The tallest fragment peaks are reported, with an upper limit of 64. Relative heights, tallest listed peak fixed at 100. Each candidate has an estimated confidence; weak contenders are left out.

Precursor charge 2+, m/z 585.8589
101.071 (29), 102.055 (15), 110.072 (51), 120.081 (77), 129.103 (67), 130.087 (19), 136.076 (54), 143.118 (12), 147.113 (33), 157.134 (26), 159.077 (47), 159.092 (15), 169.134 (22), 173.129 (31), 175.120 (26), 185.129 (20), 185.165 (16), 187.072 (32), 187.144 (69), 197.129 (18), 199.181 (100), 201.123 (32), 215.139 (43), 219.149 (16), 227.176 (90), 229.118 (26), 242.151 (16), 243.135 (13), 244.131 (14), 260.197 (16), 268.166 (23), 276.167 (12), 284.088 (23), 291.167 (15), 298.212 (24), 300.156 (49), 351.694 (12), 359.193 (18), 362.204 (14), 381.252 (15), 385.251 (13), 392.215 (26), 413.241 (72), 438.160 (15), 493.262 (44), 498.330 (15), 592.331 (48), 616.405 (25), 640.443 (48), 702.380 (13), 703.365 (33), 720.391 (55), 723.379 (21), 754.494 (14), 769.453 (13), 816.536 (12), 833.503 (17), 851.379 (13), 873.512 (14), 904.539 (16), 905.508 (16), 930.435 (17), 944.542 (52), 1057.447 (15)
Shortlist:
  LLAADIVITNK 0.90
Formula: C53H95N13O16 | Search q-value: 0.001 | Species: Vibrio cholerae | Precursor neutral mass: 1169.703 Da | Residues whose order the peaks leave open: A4-I8, T9-N10
Annotation: 129.103 (y1-H2O) | 130.087 (y1-NH3) | 147.113 (y1) | 199.181 (a2) | 227.176 (b2) | 244.131 (y2-NH3) | 298.212 (b3) | 362.204 (y3) | 873.512 (y8) | 944.542 (y9)
Likely also present: TLETDGYAAIQVTTGSK, charge 3, m/z 585.63; its peaks: 215.139 (b2) | 291.167 (y3) | 392.215 (y4) | 493.262 (y5) | 592.331 (y6) | 720.391 (y7) | 851.379 (b8)

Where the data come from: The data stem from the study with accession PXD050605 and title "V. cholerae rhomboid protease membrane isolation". In terms of species, the sample is from Vibrio cholerae O1 biovar El Tor str. N16961. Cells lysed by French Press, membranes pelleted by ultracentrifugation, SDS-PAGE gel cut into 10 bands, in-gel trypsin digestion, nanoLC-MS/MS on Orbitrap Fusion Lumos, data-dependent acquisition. Experimental condition: strain: N16961; material: membrane fraction; fraction: gel band 10. Enzymatic digestion was performed using trypsin. Source instrument: Orbitrap Fusion Lumos.